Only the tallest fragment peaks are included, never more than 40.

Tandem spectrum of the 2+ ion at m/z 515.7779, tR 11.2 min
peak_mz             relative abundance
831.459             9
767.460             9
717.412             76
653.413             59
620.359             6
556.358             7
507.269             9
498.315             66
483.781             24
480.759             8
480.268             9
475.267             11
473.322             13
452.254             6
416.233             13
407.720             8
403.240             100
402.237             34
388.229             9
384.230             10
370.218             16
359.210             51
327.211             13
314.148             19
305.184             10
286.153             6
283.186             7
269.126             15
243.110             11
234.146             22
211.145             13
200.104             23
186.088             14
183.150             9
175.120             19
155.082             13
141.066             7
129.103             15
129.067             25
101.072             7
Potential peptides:
- AGANPM(+15.99)GIKR (firm)
Molecular formula: C42H75N15O13S
Monoisotopic mass: 1029.5389 Da
Error: +2.2 ppm
Backbone bonds with an ion: 6 of 9
Protein: Chaperonin GroEL (groEL, A0A8S0XW11)
Protein positions: 108-117
Species: Acididesulfobacillus acetoxydans
Neutral mass: 1029.541 Da
Termini: one end was not made by the enzyme
Order taken from the database: A1-G2, G7-K9
Annotated peaks: y6 at 717.412, y6-CH4SO at 653.413, y6++ at 359.210, b2 at 129.067, precursor-CH4SO++ at 483.781, b3 at 200.104, y1 at 175.120, b4 at 314.148, y6-CH4SO++ at 327.211, y7++ at 416.233, y4 at 473.322, int GAN at 243.110, y7-CH4SO++ at 384.230, precursor-NH3++ at 507.269, y7 at 831.459, y7-CH4SO at 767.460, y7-NH3++ at 407.720, y5-CH4SO at 556.358, a2 at 101.072, y5 at 620.359, a4 at 286.153

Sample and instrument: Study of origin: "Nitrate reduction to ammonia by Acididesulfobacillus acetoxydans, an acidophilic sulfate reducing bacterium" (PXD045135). The sample analysed here came from Acididesulfobacillus acetoxydans. Cells sonicated, proteins reduced, alkylated, captured by protein aggregation capture, trypsin digested, C8 cleanup; nanoLC EASY-nLC1000 C18 50 min gradient, Orbitrap Exploris 480 DDA, MaxQuant LFQ. Sample details: strain: DSM 29876; material: cells; medium: anoxic basal medium with glycerol and yeast extract; time: mid-exponential phase; treatment: sulfate as electron acceptor (20 mM sulfate). Protein digestion was performed with trypsin. Setup: Orbitrap Exploris 480, HCD.